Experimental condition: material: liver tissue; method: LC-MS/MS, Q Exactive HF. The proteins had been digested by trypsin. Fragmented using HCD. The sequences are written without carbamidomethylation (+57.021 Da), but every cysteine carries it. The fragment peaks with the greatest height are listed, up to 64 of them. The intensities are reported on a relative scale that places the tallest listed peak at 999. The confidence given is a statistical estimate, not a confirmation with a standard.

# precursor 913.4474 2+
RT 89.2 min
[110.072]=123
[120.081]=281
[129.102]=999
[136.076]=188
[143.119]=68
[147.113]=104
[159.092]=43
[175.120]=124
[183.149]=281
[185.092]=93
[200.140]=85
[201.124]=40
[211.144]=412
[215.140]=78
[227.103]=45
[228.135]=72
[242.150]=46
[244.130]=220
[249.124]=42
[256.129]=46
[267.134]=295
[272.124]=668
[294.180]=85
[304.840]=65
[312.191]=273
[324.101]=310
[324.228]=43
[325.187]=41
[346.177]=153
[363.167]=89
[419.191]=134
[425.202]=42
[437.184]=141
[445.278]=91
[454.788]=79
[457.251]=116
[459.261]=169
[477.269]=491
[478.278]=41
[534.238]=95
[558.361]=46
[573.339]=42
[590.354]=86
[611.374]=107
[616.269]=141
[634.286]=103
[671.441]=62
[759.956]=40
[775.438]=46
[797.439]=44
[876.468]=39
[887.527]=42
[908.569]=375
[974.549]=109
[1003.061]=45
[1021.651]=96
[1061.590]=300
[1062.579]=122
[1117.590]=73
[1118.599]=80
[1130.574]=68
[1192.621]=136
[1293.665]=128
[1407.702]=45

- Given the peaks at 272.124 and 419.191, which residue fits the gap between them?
  The interval measures 147.067 and matches phenylalanine (F), residue mass 147.068.

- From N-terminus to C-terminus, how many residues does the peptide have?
  Number of residues: 16.

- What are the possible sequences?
  [Carbamyl]-LDFNTMSSTDLLNALK
Confidence: good

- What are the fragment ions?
  147.113	y1
445.278	y4
558.361	y5
671.441	y6
887.527	y8
974.549	y9
1061.590	y10
1192.621	y11
1293.665	y12
1407.702	y13
272.124	b2
419.191	b3
634.286	b5
616.269	b5-H2O
129.102	a1
244.130	a2
363.167	internal FNT
120.081	imm F

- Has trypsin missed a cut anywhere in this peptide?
  There are none.

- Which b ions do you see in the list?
  b2, b3 and b5.